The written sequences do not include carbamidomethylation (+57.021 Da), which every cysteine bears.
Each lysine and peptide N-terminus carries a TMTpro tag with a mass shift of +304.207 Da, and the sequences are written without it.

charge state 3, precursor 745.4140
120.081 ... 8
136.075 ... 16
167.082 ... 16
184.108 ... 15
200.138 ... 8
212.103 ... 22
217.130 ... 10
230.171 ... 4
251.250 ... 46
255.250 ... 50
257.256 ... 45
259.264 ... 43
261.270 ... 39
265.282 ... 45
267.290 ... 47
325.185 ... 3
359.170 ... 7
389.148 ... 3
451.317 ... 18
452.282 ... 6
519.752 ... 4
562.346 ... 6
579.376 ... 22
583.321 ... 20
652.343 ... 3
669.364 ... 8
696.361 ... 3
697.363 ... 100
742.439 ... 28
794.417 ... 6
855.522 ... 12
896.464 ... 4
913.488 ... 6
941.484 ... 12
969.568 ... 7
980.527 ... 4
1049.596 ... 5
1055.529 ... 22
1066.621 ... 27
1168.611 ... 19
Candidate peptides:
1. FMNPFNLPNLYQK (0.99)
Modifications: only the fixed ones
Monoisotopic mass: 2233.2215 Da
Precursor error: -0.6 ppm
Explained intensity: 51%
Backbone bonds with an ion: 12 of 12
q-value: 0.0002
Measured neutral mass: 2233.220 Da
Residues the ladder does not order: none
Fragment matches:
mz,ion
451.317,y(1)
579.376,y(2)
742.439,y(3)
855.522,y(4)
969.568,y(5)
1066.621,y(6)
452.282,b(1)
583.321,b(2)
697.363,b(3)
794.417,b(4)
941.484,b(5)
1055.529,b(6)
1168.611,b(7)
562.346,y(2)-NH3
1049.596,y(6)-NH3
669.364,a(3)
913.488,a(5)
184.108,int(NP-CO)
212.103,int(NP)
325.185,int(NLP)
359.170,int(NPF)
120.081,imm. F
136.075,imm. Y

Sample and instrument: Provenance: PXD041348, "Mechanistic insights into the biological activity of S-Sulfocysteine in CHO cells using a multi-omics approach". Species of origin: Cricetulus griseus. Recorded for this sample: run type: fraction series; strain: CHO-K1 GS; material: cells; extract: tryptic peptides, high pH reversed-phase fraction; fraction: fraction 4. Proteins were cut into peptides with trypsin. Tandem mass spectra were obtained on timsTOF Pro.